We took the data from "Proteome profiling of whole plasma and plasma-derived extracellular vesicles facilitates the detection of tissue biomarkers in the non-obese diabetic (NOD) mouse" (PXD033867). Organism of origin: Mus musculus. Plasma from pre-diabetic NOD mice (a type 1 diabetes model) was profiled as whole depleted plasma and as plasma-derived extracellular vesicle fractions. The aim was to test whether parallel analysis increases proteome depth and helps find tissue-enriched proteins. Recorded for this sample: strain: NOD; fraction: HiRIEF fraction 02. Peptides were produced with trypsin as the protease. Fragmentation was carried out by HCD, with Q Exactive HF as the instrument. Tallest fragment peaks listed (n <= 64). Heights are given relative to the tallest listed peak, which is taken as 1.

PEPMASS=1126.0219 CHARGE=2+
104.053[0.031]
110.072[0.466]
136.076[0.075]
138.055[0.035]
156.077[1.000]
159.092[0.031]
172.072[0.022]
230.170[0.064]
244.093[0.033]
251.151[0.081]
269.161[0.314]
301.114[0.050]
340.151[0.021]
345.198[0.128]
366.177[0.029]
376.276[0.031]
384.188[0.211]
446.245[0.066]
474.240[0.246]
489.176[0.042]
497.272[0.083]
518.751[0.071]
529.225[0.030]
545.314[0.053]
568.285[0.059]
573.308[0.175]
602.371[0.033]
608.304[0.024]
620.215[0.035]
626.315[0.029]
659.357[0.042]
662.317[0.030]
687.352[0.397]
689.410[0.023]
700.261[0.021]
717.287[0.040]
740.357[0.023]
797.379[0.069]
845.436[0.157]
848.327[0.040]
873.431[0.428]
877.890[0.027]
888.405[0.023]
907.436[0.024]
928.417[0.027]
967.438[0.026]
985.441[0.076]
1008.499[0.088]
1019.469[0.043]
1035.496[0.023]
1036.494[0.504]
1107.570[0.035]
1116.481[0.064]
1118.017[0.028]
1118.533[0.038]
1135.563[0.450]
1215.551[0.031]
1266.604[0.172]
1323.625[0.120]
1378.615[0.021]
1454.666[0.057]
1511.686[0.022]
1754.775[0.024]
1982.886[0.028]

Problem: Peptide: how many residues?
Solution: 17 amino acid residues.

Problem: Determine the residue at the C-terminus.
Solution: H, that is, histidine.

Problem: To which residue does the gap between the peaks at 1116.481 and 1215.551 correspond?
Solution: The separation is 99.070, consistent with valine (V) at residue mass 99.068.

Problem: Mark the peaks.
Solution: 156.077 y(1) | 269.161 y(2) | 384.188 y(3) | 497.272 y(4) | 626.315 y(5) | 740.357 y(6) | 797.379 y(7) | 928.417 y(8) | 985.441 y(9) | 1116.481 y(10) | 1215.551 y(11) | 1378.615 y(12) | 345.198 b(1) | 474.240 b(2) | 573.308 b(3) | 687.352 b(4) | 873.431 b(5) | 1036.494 b(6) | 1135.563 b(7) | 1266.604 b(8) | 1323.625 b(9) | 1454.666 b(10) | 1511.686 b(11) | 1754.775 b(13) | 1982.886 b(15) | 251.151 y(2)-H2O | 366.177 y(3)-H2O | 608.304 y(5)-H2O | 967.438 y(9)-H2O | 1019.469 b(6)-NH3 | 1118.533 b(7)-NH3 | 446.245 a(2) | 545.314 a(3) | 659.357 a(4) | 845.436 a(5) | 1008.499 a(6) | 1107.570 a(7) | 172.072 GN internal | 244.093 NE internal | 301.114 GNE internal | 104.053 imm. M | 110.072 imm. H | 136.076 imm. Y | 159.092 imm. W | 230.170 whole tag

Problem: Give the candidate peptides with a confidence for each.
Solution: {"(tmt)-DEVNWYVMGMGNEIDLH": "99%"}

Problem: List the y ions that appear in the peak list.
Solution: y1, y2, y3, y4, y5, y6, y7, y8, y9, y10, y11 and y12.